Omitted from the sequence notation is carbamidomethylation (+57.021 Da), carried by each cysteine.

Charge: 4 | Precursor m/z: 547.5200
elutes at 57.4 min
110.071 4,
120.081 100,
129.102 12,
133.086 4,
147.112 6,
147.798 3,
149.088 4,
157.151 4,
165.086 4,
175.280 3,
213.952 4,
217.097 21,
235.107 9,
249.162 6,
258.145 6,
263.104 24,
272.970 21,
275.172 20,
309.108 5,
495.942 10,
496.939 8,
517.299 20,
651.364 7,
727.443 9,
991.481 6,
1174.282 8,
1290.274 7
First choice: FDSFHEN[Deamidated]TRPPMPILEQK, probability 0.85
Modifications: deamidation on N7
Elemental formula: C98H147N25O30S
Monoisotopic mass: 2186.0466 Da
Mass error: +1.9 ppm
Explained intensity: 62%
Backbone bonds with an ion: 5 of 17
Neutral mass: 2186.051 Da
Order not shown by the fragments: F1-D2, S3-M12, P13-I14, L15-E16
Annotation: 120.081 imm. F; 263.104 b2; 517.299 y4; 275.172 y2; 129.102 y1-18; 727.443 y6; 235.107 a2; 147.112 y1; 258.145 y2-17; 110.071 imm. H

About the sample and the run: The sample was obtained from Homo sapiens. Proteins were digested with trypsin. Peptides were fragmented with HCD.